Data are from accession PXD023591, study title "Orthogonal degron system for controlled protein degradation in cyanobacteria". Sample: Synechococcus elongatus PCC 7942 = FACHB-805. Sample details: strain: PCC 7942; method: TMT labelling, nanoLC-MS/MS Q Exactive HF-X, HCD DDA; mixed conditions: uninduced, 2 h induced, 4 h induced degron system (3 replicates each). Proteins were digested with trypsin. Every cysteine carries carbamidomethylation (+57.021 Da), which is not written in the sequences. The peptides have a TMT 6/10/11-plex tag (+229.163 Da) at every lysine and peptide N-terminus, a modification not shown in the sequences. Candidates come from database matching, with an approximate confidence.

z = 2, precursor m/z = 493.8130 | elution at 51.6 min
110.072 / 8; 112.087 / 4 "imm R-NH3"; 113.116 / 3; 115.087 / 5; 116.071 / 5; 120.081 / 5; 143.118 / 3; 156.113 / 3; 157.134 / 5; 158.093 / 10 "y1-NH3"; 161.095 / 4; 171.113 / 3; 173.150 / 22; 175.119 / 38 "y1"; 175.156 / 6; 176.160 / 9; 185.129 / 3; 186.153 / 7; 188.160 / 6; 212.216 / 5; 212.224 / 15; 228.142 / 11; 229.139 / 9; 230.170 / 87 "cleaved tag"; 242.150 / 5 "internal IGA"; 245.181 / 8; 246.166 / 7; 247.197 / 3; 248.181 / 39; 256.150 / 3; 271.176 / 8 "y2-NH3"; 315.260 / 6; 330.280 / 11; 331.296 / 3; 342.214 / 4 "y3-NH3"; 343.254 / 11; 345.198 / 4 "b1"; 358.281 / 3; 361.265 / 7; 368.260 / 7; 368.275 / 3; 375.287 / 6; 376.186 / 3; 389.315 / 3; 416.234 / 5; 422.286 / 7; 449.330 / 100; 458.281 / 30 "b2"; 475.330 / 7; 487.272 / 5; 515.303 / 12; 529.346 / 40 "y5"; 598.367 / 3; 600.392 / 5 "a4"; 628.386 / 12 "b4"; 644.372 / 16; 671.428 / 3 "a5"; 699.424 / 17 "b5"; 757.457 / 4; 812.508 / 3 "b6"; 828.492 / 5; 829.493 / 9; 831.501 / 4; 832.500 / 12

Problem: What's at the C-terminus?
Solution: R, arginine.

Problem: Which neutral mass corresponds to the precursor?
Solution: The neutral mass is 985.611 Da, from (m/z − 1.00728) × 2.

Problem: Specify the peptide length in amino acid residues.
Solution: Number of residues: 7.

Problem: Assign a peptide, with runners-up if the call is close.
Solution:
- DLIGALR | 98%

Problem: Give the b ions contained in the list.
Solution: b1, b2, b4, b5 and b6.

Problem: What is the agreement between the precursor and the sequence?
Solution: Using the theoretical m/z of 493.8134, one obtains an error of -0.9 ppm.

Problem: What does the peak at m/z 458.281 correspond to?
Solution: Assignment for m/z 458.281: b2, i.e. the first 2 residues (DL), charge 1+.